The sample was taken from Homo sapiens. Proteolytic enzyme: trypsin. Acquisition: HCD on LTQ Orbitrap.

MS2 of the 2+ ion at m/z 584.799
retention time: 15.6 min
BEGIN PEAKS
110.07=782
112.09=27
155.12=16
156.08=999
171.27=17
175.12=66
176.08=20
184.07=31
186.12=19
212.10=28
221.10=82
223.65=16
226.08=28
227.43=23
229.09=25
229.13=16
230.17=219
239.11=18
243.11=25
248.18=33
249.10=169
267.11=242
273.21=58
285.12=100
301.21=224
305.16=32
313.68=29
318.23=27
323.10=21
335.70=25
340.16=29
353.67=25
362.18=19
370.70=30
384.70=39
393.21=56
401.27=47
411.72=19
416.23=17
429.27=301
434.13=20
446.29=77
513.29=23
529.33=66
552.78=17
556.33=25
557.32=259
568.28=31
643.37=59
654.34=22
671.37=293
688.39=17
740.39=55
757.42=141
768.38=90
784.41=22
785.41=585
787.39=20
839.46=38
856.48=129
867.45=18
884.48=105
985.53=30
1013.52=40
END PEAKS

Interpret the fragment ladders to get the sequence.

The precursor has m/z 584.799 and charge 2+, which gives a neutral mass of 1167.583 Da.

With a proton (1.007) as the starting point, the b ladder from the N-terminus reads:
b1 301.21: +300.20 = A with the terminal +229.16
b2 429.27: +128.06 = Q
b3 557.32: +128.05 = Q
b4 671.37: +114.05 = N
b5 785.41: +114.04 = N
b6 884.48: +99.07 = V
b7 1013.52: +129.04 = E
Remainder from the last b ion to MH+ minus water: 137.06 = H

[TMT6plex]-AQQNNVEH, calculated mass 1167.584 Da, is the peptide that was matched.

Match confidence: confident, 99%
Assignments:
y1+: 156.08
y2+: 285.12
b1+: 301.21
b2+: 429.27
b3+: 557.32
b4+: 671.37
b5+: 785.41
b6+: 884.48
b7+: 1013.52
y2-H2O+: 267.11
b4-NH3+: 654.34
b5-NH3+: 768.38
b6-NH3+: 867.45
a1+: 273.21
a2+: 401.27
a3+: 529.33
a4+: 643.37
a5+: 757.42
a6+: 856.48
a7+: 985.53
internal NN: 229.09
internal QN: 243.11
Imm-H: 110.07
cleaved tag: 230.17